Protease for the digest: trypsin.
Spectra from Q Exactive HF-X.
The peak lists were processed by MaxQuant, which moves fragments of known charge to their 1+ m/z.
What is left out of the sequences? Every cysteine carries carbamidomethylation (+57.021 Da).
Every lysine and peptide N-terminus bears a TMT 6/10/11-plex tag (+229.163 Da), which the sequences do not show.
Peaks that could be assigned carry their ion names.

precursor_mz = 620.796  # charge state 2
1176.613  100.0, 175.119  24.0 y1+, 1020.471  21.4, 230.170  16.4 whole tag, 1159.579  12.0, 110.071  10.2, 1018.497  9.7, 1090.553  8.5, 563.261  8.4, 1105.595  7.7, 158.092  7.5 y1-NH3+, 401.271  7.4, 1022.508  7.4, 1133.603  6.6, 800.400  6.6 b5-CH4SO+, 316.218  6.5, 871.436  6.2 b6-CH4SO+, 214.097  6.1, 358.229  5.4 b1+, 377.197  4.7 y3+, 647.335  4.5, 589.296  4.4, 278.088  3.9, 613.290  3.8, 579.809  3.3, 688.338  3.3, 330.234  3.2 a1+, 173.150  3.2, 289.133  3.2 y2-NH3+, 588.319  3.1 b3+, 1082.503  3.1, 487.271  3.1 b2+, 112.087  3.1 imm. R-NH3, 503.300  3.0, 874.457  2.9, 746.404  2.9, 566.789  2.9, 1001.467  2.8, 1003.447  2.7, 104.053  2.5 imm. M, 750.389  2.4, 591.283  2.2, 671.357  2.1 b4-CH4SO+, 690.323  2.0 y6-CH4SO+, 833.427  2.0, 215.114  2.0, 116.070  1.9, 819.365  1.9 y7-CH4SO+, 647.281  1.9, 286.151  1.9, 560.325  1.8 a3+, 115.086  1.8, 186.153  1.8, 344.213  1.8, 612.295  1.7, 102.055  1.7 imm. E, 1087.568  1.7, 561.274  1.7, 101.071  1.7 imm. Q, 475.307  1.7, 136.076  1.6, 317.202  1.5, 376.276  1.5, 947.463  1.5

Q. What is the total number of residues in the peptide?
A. It has 8 residues.

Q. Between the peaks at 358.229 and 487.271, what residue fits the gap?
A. The gap equals 129.042 and corresponds to glutamate (E), which has a residue mass of 129.043.

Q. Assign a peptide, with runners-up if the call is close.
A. QETM(+15.99)EAMR
Conf.: 98%
Could also be: n/a

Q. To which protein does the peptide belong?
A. Myosin-9 (MYH9, P35579), residues 320 to 327.